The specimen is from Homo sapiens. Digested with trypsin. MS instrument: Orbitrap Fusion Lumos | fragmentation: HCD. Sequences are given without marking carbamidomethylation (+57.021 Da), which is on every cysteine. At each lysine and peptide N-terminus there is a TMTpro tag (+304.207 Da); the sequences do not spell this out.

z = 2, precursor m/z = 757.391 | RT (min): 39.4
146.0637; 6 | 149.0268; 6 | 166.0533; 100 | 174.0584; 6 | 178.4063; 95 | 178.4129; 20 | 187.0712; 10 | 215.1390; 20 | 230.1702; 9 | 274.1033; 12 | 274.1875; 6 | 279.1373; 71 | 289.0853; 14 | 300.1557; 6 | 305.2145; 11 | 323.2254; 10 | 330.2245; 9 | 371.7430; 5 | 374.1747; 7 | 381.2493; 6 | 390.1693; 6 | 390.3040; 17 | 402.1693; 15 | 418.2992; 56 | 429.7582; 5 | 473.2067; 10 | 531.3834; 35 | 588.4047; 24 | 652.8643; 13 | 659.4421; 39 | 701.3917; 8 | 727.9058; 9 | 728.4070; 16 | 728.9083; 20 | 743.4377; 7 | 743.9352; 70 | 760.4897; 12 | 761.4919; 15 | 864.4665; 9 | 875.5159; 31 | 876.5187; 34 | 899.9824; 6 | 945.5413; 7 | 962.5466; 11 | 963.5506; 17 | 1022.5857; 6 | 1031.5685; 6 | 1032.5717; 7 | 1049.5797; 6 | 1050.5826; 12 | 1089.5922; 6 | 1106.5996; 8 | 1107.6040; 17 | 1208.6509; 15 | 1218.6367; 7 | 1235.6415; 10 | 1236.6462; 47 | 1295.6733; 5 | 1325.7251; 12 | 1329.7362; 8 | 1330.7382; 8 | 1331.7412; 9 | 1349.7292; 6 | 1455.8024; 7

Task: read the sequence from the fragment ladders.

Neutral precursor mass: 1512.767 Da, from m/z 757.391 at charge 2+.

b ladder (N-terminus first), start = proton (1.007):
b1 418.2992: +417.2919 = L/I with the terminal +304.21
b2 531.3834: +113.0842 = L/I
b3 588.4047: +57.0213 = G
b4 659.4421: +71.0374 = A
b5 760.4897: +101.0476 = T
b6 875.5159: +115.0262 = D
b7 962.5466: +87.0307 = S
b8 1049.5797: +87.0331 = S
b9 1106.5996: +57.0199 = G
b10 1235.6415: +129.0419 = E
Mass difference, last b ion to MH+ minus H2O: 260.12 = a gap (could be L/I + M(+15.99), or P + Y, in either order)

Reading, N- to C-terminus: LLGATDSSGE(260.12 Da) (unresolved stretches are given as masses). Mass does not tell L from I, so L stands for either.

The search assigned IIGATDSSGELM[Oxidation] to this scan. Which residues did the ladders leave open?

260.12 = LM[Oxidation] (calculated 260.119)
Whole peptide: calculated 1512.767 Da, measured 1512.767.

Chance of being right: 99%
Identified fragments:
| m/z | ion |
|---|---|
| 166.0533 | y1 |
| 215.1390 | y2-CH4SO |
| 274.1033 | int(SGE) |
| 279.1373 | y2 |
| 300.1557 | int(GEL) |
| 305.2145 | cleaved tag |
| 390.1693 | y3-H2O |
| 390.3040 | a1 |
| 418.2992 | b1 |
| 531.3834 | b2 |
| 588.4047 | b3 |
| 659.4421 | b4 |
| 760.4897 | b5 |
| 875.5159 | b6 |
| 876.5187 | b6 isotope |
| 962.5466 | b7 |
| 1031.5685 | b8-H2O |
| 1032.5717 | b8-H2O isotope |
| 1049.5797 | b8 |
| 1106.5996 | b9 |
| 1235.6415 | b10 |